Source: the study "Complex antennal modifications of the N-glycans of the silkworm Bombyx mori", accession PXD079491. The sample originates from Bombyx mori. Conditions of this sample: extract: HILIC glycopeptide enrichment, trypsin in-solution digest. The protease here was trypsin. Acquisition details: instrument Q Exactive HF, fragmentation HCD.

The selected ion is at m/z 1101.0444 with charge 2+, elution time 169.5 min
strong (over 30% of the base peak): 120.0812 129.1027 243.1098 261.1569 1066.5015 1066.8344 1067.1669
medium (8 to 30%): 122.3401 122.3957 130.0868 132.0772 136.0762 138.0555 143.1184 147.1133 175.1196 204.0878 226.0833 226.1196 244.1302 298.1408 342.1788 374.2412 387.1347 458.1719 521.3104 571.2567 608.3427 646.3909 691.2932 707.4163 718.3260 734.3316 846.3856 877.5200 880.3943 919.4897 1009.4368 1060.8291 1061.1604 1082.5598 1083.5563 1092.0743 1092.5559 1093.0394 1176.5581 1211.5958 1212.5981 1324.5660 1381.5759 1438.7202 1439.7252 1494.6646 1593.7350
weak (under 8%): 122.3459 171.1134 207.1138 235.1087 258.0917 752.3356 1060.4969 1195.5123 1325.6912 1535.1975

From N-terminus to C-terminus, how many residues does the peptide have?
19 residues long.

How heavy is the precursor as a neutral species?
The neutral mass is 2200.074 Da, from (m/z − 1.00728) × 2.

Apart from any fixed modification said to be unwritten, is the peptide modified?
Negative.

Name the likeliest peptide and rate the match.
NQVDASHQEWEGLVSFINK
How sure: very strong, 99%

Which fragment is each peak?
m/z 120.0812: imm. F
m/z 129.1027: y1-H2O
m/z 130.0868: y1-NH3
m/z 147.1133: y1
m/z 226.0833: b2-NH3
m/z 243.1098: b2
m/z 244.1302: y2-NH3
m/z 261.1569: y2
m/z 342.1788: b3
m/z 374.2412: y3
m/z 521.3104: y4
m/z 608.3427: y5
m/z 691.2932: b12²⁺
m/z 707.4163: y6
m/z 734.3316: b7-H2O
m/z 752.3356: b7
m/z 877.5200: y8
m/z 880.3943: b8
m/z 1009.4368: b9
m/z 1195.5123: b10
m/z 1324.5660: b11
m/z 1381.5759: b12
m/z 1494.6646: b13
m/z 1593.7350: b14
Probably co-isolated: SSGGGTTDVNIEYSADLSALSR (2+, m/z 1100.53): y1 175.1196, y6 646.3909, y9 919.4897, y11 1211.5958, y13 1438.7202